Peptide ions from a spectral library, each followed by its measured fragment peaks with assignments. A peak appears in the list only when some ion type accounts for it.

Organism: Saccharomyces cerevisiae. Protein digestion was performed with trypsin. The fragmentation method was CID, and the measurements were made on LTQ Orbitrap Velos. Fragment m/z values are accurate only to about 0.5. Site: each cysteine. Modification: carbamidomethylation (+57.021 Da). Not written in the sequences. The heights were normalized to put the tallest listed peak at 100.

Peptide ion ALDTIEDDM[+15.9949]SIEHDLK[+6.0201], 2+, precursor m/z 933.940
381.52 19 y3
629.48 23 y5-H2O
643.44 31 b6
647.39 41 y5
668.65 21 y11-H2O++
733.86 21 y12++
760.69 33 y6
784.35 52 y13++
842.01 45 y14++
847.59 50 y7
873.56 23 b8
889.64 25 y15-H2O++
898.72 33 y15++
994.68 47 y8
1109.76 48 y9
1110.70 28 y9 isotope
1224.72 73 y10
1225.65 26 y10 isotope
1335.71 23 y11-H2O
1353.75 100 y11
1354.73 30 y11 isotope
1601.78 39 b14
Certainty: confident, 99%